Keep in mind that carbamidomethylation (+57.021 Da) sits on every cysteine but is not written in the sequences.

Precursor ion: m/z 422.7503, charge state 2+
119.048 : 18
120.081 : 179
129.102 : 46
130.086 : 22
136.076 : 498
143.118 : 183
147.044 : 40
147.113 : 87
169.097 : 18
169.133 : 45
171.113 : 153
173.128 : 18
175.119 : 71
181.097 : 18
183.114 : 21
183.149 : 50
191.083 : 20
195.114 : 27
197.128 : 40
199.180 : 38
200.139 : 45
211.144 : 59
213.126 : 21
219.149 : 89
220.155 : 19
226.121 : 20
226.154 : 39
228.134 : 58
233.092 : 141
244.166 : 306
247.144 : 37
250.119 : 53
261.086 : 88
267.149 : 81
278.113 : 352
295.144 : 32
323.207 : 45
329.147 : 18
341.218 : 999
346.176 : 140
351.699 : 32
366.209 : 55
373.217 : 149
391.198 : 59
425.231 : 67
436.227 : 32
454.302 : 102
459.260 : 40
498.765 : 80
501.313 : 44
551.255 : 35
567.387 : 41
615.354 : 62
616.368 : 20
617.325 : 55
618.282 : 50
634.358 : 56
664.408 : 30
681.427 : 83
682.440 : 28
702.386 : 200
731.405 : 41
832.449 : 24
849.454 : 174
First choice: YNILPPK
Certainty: 99%
Monoisotopic mass: 843.4854 Da; Mass error: +0.7 ppm; Matched intensity: 53%; Backbone bonds with an ion: 6 of 6; Taxon: Bos taurus; Stretches of unproven order: none
Fragment matches: 129.102 is y(1)-H2O | 130.086 is y(1)-NH3 | 136.076 is imm Y | 147.113 is y(1) | 183.149 is int(LP-CO) | 195.114 is int(PP) | 200.139 is int(NI-CO) | 211.144 is int(LP) | 226.154 is y(2)-H2O | 228.134 is int(NI) | 244.166 is y(2) | 250.119 is a(2) | 261.086 is b(2)-NH3 | 278.113 is b(2) | 323.207 is y(3)-H2O | 341.218 is y(3) | 391.198 is b(3) | 454.302 is y(4) | 567.387 is y(5) | 664.408 is y(6)-NH3 | 681.427 is y(6)

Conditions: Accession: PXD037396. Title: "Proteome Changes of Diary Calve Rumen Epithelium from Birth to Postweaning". The sample comes from Bos taurus. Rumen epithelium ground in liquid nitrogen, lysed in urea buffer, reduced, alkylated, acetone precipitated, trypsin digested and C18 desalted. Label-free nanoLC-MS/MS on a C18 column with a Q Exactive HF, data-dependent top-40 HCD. Sample details: strain: Holstein; material: rumen epithelium. The protease used was trypsin. Note that the data were acquired on Q Exactive HF with HCD fragmentation.